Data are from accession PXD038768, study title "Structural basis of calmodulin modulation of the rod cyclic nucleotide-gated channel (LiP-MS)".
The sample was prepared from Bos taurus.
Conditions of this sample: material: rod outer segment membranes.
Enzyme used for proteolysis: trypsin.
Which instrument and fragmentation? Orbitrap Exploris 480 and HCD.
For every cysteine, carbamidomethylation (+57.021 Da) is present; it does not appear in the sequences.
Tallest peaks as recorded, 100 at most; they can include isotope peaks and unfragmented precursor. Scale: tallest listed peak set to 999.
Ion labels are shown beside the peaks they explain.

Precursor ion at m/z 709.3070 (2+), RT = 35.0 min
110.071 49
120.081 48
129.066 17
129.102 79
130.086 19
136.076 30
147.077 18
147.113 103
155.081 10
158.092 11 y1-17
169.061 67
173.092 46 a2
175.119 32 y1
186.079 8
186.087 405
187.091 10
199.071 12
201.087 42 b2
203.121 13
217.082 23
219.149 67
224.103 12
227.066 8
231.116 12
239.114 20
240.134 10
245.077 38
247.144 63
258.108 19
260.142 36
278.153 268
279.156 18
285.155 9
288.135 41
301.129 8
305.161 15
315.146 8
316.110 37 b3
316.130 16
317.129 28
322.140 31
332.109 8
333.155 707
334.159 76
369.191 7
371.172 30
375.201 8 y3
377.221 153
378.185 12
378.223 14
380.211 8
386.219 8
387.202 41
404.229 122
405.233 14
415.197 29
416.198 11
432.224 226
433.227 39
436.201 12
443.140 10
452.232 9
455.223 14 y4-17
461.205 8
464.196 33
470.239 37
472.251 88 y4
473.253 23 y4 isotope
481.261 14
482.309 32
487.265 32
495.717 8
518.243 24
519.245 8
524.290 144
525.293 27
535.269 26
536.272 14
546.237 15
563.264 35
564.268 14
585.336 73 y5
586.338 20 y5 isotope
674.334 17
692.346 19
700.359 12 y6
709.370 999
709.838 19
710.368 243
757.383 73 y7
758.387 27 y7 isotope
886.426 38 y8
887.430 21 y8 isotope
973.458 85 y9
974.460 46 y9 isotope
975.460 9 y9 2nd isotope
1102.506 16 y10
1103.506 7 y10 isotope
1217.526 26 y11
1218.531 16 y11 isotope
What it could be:
#1 AEN(deam)ESEGDIPAER (99%)
Modified residues: deamidation on N3
Chemical formula: C56H88N16O27
Precursor error: -0.7 ppm
Bond coverage: 10 of 12
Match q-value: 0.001